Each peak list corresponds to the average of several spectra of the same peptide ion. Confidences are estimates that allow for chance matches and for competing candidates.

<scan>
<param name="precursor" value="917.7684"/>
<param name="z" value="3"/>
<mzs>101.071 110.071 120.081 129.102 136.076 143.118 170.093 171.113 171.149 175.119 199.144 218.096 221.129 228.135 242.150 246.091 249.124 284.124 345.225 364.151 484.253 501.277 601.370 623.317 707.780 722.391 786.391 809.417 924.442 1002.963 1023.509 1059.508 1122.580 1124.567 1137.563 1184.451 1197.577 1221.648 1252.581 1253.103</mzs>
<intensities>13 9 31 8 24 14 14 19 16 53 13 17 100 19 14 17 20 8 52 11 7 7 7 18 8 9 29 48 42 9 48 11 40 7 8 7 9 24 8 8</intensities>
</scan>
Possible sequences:
#1 TFDNGVIC[+57.0215]ASEQSVVVVDSVYDAVR, carrying a sodium ion in place of a proton (+21.982 Da) at an undetermined site [99%]
Taxon: Escherichia coli
Peak labels:
| m/z | ion |
|---|---|
| 101.071 | imm Q |
| 120.081 | imm F |
| 136.076 | imm Y |
| 143.118 | internal AV-CO |
| 171.113 | internal AV |
| 171.149 | internal VV-CO |
| 175.119 | y_1+ |
| 199.144 | internal VV |
| 221.129 | a_2+ |
| 249.124 | b_2+ |
| 345.225 | y_3+ |
| 364.151 | b_3+ |
| 623.317 | y_5+ |
| 722.391 | y_6+ |
| 809.417 | y_7+ |
| 924.442 | y_8+ |
| 1002.963 | y_18++ |
| 1023.509 | y_9+ |
| 1059.508 | y_19++ |
| 1122.580 | y_10+ |
| 1137.563 | y_21++ |
| 1221.648 | y_11+ |

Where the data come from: organism=Escherichia coli. Precursor fragmentation: HCD.